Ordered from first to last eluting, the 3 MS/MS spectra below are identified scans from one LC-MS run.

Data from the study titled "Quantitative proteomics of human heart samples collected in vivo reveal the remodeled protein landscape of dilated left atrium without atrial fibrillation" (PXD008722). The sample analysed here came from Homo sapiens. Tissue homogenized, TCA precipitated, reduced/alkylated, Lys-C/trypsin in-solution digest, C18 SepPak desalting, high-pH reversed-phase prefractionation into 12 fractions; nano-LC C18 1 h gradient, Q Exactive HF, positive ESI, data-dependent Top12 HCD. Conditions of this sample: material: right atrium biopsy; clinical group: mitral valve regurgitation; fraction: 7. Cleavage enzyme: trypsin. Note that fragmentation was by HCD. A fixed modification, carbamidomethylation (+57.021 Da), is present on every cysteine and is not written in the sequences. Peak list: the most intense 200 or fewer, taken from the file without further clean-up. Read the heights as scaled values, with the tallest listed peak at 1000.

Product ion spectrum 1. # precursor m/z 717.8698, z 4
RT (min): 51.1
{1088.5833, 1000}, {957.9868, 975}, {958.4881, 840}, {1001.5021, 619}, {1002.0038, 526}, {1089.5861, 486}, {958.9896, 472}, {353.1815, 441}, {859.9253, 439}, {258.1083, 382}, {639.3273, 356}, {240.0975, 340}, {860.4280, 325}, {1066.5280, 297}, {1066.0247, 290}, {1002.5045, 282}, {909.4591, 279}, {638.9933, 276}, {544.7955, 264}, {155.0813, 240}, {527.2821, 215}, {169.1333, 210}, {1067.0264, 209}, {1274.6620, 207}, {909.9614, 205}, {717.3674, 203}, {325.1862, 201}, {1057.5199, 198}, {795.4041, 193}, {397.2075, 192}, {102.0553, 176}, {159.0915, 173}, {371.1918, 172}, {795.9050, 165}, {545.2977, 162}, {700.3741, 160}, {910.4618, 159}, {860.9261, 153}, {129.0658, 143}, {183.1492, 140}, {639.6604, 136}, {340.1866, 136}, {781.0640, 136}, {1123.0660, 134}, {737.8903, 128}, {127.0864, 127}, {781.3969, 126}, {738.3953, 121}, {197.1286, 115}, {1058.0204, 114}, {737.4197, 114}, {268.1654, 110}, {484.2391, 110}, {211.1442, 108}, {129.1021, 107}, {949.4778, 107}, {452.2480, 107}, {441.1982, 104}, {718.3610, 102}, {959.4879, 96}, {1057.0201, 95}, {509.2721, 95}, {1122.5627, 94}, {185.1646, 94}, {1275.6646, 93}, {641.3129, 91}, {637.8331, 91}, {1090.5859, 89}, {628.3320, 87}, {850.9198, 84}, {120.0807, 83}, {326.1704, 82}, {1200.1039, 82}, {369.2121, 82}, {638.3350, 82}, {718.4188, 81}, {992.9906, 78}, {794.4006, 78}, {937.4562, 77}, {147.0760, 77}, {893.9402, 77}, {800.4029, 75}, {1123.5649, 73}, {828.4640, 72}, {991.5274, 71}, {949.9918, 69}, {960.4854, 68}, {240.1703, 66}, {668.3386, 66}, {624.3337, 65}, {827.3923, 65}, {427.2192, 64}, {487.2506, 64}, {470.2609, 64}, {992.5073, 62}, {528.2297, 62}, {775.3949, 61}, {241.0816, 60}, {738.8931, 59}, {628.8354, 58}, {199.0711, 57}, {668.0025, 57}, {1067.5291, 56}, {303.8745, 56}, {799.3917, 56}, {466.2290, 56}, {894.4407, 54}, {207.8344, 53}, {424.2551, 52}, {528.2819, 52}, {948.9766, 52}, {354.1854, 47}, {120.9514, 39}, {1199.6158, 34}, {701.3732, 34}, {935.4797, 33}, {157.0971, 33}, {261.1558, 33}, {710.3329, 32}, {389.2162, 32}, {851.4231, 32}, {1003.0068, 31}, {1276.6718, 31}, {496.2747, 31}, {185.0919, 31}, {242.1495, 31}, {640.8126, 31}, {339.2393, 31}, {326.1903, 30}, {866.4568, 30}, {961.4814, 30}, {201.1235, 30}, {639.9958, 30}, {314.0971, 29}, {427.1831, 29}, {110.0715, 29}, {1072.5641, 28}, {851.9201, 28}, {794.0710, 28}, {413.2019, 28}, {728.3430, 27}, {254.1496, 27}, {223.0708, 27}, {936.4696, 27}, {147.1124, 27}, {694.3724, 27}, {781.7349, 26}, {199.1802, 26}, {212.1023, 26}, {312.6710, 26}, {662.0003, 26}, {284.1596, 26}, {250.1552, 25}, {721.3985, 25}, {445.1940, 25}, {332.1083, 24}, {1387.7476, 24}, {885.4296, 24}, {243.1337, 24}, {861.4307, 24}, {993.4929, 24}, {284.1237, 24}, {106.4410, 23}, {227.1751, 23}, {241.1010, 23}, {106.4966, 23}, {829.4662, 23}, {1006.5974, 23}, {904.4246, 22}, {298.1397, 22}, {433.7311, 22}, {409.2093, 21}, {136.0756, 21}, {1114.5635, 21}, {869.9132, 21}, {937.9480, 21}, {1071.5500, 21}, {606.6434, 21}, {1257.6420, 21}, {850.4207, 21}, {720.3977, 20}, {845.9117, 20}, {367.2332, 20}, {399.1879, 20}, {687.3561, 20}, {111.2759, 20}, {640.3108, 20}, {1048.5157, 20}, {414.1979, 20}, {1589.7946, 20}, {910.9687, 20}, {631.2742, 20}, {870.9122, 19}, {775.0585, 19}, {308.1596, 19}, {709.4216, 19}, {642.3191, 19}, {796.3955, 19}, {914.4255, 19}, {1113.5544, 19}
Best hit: EQIVGPLESPVEDSLWPYKGRPENK selected as M+1
Probability correct: 99%
Alternatives: none in contention
Modifications: none; Chemical formula: C129H199N33O41; Theoretical neutral mass: 2866.4501 Da; Bonds covered: 21 of 24; Protein's organism: Homo sapiens; Precursor neutral mass: 2867.450 Da (M+1 peak)
Explained peaks:
- 102.0553: a1
- 127.0864: internal GP-CO
- 129.1021: y1-H2O
- 136.0756: immonium Y
- 147.1124: y1
- 155.0813: internal GP
- 157.0971: internal VG
- 159.0915: immonium W
- 169.1333: internal PV-CO
- 183.1492: internal PL-CO
- 185.0919: internal SP
- 197.1286: internal PV
- 201.1235: internal SL
- 211.1442: internal PL
- 240.0975: b2-H2O
- 241.0816: b2-NH3
- 241.1010: b2-H2O isotope
- 242.1495: internal QI
- 243.1337: internal LE
- 254.1496: internal VGP
- 258.1083: b2
- 261.1558: y2
- 268.1654: internal GPL
- 284.1596: internal SPV
- 308.1596: internal PVE-H2O
- 314.0971: internal EDS-H2O
- 326.1704: internal PVE
- 332.1083: internal EDS
- 340.1866: internal PLE
- 353.1815: b3-H2O
- 354.1854: b3-H2O isotope
- 367.2332: internal IVGP
- 371.1918: b3
- 389.2162: internal PYK
- 397.2075: internal GPLE
- 413.2019: internal ESPV
- 427.2192: internal PLES
- 441.1982: internal PVED
- 445.1940: internal EDSL
- 452.2480: b4-H2O
- 470.2609: b4
- 487.2506: y4
- 496.2747: y8^2
- 509.2721: b5-H2O
- 527.2821: b5
- 528.2297: internal PVEDS
- 528.2819: b5 isotope
- 544.7955: y9^2
- 545.2977: y9^2 isotope
- 606.6434: y15^3
- 624.3337: b6
- 637.8331: y10^2
- 638.3350: y10^2 isotope
- 638.9933: y16^3
- 639.3273: y16^3 isotope
- 639.6604: y16^3 2nd isotope
- 639.9958: y16^3 3rd isotope
- 641.3129: internal PVEDSL
- 642.3191: internal PVEDSL isotope
- 668.0025: y17^3
- 668.3386: y17^3 isotope
- 694.3724: y11^2
- 700.3741: y6
- 701.3732: y6 isotope
- 709.4216: a7
- 720.3977: b7-NH3
- 721.3985: b7-NH3 isotope
- 737.4197: b7
- 737.8903: y12^2
- 738.3953: y12^2 isotope
- 738.8931: y12^2 2nd isotope
- 781.0640: y20^3
- 781.3969: y20^3 isotope
- 781.7349: y20^3 2nd isotope
- 794.4006: b21^3
- 795.4041: y13^2
- 795.9050: y13^2 isotope
- 828.4640: y7
- 829.4662: y7 isotope
- 850.9198: y14-H2O^2
- 851.4231: y14-H2O^2 isotope
- 851.9201: y14-H2O^2 2nd isotope
- 859.9253: y14^2
- 860.4280: y14^2 isotope
- 860.9261: y14^2 2nd isotope
- 861.4307: y14^2 3rd isotope
- 866.4568: b8
- 909.4591: y15^2
- 909.9614: y15^2 isotope
- 910.4618: y15^2 2nd isotope
- 910.9687: y15^2 3rd isotope
- 935.4797: b9-H2O
- 936.4696: b9-NH3
- 948.9766: y16-H2O^2
- 949.4778: y16-NH3^2
- 957.9868: y16^2
- 958.4881: y16^2 isotope
- 958.9896: y16^2 2nd isotope
- 959.4879: y16^2 3rd isotope
- 991.5274: y8
- 992.5073: y17-H2O^2
- 992.9906: y17-NH3^2
- 993.4929: y17-NH3^2 isotope
- 1001.5021: y17^2
- 1002.0038: y17^2 isotope
- 1002.5045: y17^2 2nd isotope
- 1003.0068: y17^2 3rd isotope
- 1057.0201: y18-H2O^2
- 1057.5199: y18-NH3^2
- 1058.0204: y18-NH3^2 isotope
- 1066.0247: y18^2
- 1066.5280: y18^2 isotope
- 1067.0264: y18^2 2nd isotope
- 1067.5291: y18^2 3rd isotope
- 1071.5500: y9-NH3
- 1088.5833: y9
- 1089.5861: y9 isotope
- 1090.5859: y9 2nd isotope
- 1113.5544: y19-H2O^2
- 1122.5627: y19^2
- 1123.0660: y19^2 isotope
- 1123.5649: y19^2 2nd isotope
- 1199.6158: y21^2
- 1257.6420: y10-NH3
- 1274.6620: y10
- 1275.6646: y10 isotope
- 1276.6718: y10 2nd isotope
- 1387.7476: y11
- 1589.7946: y13

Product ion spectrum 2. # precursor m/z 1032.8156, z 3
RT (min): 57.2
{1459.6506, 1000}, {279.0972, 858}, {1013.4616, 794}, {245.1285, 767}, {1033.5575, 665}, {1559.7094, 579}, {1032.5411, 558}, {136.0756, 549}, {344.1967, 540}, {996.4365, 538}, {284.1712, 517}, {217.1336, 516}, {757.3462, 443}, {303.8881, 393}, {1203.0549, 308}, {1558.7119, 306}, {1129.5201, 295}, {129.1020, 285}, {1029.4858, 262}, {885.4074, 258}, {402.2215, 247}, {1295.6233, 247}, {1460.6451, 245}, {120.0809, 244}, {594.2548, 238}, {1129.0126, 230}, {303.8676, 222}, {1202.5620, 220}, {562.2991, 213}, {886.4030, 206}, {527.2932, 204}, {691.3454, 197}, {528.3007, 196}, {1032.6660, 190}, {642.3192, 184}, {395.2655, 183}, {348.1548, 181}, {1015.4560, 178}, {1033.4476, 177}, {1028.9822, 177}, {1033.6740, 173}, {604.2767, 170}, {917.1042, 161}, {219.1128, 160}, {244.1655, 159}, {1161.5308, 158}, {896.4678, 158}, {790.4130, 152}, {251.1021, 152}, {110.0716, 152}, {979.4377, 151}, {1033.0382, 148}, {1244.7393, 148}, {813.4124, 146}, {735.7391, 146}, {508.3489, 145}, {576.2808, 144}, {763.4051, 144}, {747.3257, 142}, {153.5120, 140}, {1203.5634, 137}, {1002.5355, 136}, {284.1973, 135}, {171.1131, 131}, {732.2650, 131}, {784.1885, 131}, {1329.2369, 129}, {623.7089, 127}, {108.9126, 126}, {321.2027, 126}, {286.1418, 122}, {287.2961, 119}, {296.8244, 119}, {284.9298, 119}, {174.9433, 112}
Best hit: YDAPFVFAEVNADVVDW[Dioxidation]IQQDDGSVHK
Probability correct: 85%
Alternatives: another sequence or form - 15%
Modifications: dioxidation on W17; Chemical formula: C139H198N34O47; Theoretical neutral mass: 3095.4149 Da; Precursor mass error: +3.3 ppm; Bonds covered: 14 of 26; Protein's organism: Homo sapiens; Precursor neutral mass: 3095.425 Da
Explained peaks:
- 110.0716: immonium H
- 120.0809: immonium F
- 129.1020: y1-H2O
- 136.0756: immonium Y
- 217.1336: internal PF-CO
- 219.1128: internal FA
- 245.1285: internal PF
- 251.1021: a2
- 279.0972: b2
- 284.1712: y2
- 286.1418: internal ADV
- 344.1967: internal PFV
- 348.1548: internal FAE
- 527.2932: y5
- 562.2991: internal PFVFA
- 594.2548: b5
- 642.3192: y6
- 691.3454: internal PFVFAE
- 757.3462: y7
- 885.4074: y8
- 886.4030: y8 isotope
- 979.4377: y17^2
- 996.4365: y9-NH3
- 1013.4616: y9
- 1028.9822: y18^2
- 1029.4858: y18^2 isotope
- 1129.0126: y20^2
- 1129.5201: y20^2 isotope
- 1202.5620: y21^2
- 1203.0549: y21^2 isotope
- 1203.5634: y21^2 2nd isotope
- 1459.6506: y12
- 1460.6451: y12 isotope
- 1558.7119: y13

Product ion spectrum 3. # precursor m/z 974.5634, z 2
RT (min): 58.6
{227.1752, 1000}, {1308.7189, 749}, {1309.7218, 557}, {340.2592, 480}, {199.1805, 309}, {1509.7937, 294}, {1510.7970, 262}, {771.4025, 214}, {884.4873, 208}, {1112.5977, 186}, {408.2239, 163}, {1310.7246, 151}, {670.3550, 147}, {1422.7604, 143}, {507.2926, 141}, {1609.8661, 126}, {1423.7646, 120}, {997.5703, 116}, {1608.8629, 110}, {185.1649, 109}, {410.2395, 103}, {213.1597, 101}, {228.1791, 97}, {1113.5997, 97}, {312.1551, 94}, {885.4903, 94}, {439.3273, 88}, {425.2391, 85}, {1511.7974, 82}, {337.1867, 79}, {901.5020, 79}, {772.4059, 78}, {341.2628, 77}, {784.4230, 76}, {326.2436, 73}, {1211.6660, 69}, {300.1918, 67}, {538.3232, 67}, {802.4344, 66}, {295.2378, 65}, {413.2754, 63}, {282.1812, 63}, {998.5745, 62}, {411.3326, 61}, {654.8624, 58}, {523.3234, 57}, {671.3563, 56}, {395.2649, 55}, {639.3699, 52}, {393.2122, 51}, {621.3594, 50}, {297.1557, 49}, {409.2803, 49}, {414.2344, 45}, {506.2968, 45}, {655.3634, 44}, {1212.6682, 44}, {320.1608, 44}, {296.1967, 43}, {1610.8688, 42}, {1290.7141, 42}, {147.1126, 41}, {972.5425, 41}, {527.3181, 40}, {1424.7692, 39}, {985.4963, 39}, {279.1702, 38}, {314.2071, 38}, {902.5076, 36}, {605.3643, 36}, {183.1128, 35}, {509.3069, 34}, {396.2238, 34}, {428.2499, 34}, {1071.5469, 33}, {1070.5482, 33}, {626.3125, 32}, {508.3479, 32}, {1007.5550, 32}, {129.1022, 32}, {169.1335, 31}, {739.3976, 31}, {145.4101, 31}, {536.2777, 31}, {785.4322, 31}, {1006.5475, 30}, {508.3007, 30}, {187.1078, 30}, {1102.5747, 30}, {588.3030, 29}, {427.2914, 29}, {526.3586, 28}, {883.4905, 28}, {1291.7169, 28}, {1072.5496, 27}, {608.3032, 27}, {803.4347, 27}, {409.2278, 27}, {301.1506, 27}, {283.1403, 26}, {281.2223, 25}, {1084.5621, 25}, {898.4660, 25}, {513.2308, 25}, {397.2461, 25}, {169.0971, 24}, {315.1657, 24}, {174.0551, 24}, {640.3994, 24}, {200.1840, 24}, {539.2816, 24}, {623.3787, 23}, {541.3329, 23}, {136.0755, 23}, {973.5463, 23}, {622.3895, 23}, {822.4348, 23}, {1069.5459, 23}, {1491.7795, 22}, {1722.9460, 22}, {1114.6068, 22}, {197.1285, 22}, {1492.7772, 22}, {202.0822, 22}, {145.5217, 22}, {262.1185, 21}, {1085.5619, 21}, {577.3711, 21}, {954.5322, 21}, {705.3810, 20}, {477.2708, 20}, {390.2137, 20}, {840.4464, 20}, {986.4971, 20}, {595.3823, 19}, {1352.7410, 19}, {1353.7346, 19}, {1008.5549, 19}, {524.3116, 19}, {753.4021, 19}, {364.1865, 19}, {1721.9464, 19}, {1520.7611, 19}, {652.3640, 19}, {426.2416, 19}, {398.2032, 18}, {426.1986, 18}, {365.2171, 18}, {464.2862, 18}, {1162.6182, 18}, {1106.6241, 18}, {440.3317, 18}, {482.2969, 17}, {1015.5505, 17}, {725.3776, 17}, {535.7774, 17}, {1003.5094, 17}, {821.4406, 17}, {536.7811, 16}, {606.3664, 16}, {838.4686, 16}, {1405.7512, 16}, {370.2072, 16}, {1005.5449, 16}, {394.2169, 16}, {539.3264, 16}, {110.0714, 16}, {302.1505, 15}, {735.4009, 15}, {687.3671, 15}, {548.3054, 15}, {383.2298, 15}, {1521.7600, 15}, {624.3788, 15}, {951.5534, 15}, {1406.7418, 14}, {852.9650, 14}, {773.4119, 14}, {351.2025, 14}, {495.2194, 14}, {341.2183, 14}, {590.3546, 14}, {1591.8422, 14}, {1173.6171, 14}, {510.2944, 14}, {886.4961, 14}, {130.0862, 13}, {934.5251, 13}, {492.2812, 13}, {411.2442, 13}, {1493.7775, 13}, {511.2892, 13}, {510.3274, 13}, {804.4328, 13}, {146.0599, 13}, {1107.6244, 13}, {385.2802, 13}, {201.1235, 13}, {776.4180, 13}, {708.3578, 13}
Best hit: LLIVSNPVDILTYVAW[Trp->Kynurenin]K
Probability correct: 85%
Alternatives: another sequence or form - 15%
Modifications: oxidation to kynurenine on W16; Chemical formula: C93H150N20O25; Theoretical neutral mass: 1947.1081 Da; Precursor mass error: +2.1 ppm; Bonds covered: 15 of 16; Precursor neutral mass: 1947.112 Da
Explained peaks:
- 129.1022: y1-H2O
- 130.0862: y1-NH3
- 136.0755: immonium Y
- 147.1126: y1
- 169.0971: internal VS-H2O
- 169.1335: internal PV-CO
- 185.1649: internal IV-CO
- 187.1078: internal VS
- 197.1285: internal PV
- 199.1805: a2
- 200.1840: a2 isotope
- 202.0822: internal SN
- 213.1597: internal IV
- 227.1752: b2
- 228.1791: b2 isotope
- 262.1185: internal AW[Trp->Kynurenin]
- 282.1812: internal IVS-H2O
- 283.1403: internal VSN-H2O
- 300.1918: internal IVS
- 301.1506: internal VSN
- 312.1551: internal PVD
- 320.1608: y2-NH3
- 326.2436: internal LIV
- 337.1867: y2
- 340.2592: b3
- 341.2628: b3 isotope
- 364.1865: internal TYV
- 390.2137: y3-H2O
- 398.2032: internal VSNP
- 408.2239: y3
- 409.2278: y3 isotope
- 411.3326: a4
- 413.2754: internal LIVS
- 414.2344: internal IVSN
- 425.2391: internal PVDI
- 426.1986: internal NPVD
- 426.2416: internal PVDI isotope
- 439.3273: b4
- 440.3317: b4 isotope
- 477.2708: internal LTYV
- 507.2926: y4
- 508.3007: y4 isotope
- 508.3479: b5-H2O
- 526.3586: b5
- 538.3232: internal PVDIL
- 539.3264: internal PVDIL isotope
- 622.3895: b6-H2O
- 623.3787: b6-NH3
- 624.3788: b6-NH3 isotope
- 639.3699: internal PVDILT
- 640.3994: b6
- 654.8624: y11^2
- 655.3634: y11^2 isotope
- 670.3550: y5
- 671.3563: y5 isotope
- 771.4025: y6
- 772.4059: y6 isotope
- 773.4119: y6 2nd isotope
- 852.9650: y15-NH3^2
- 884.4873: y7
- 885.4903: y7 isotope
- 886.4961: y7 2nd isotope
- 934.5251: b9-NH3
- 951.5534: b9
- 997.5703: y8
- 998.5745: y8 isotope
- 1112.5977: y9
- 1113.5997: y9 isotope
- 1114.6068: y9 2nd isotope
- 1211.6660: y10
- 1212.6682: y10 isotope
- 1290.7141: y11-H2O
- 1291.7169: y11-H2O isotope
- 1308.7189: y11
- 1309.7218: y11 isotope
- 1310.7246: y11 2nd isotope
- 1422.7604: y12
- 1423.7646: y12 isotope
- 1424.7692: y12 2nd isotope
- 1491.7795: y13-H2O
- 1492.7772: y13-H2O isotope
- 1493.7775: y13-H2O 2nd isotope
- 1509.7937: y13
- 1510.7970: y13 isotope
- 1511.7974: y13 2nd isotope
- 1591.8422: y14-NH3
- 1608.8629: y14
- 1609.8661: y14 isotope
- 1610.8688: y14 2nd isotope
- 1721.9464: y15
- 1722.9460: y15 isotope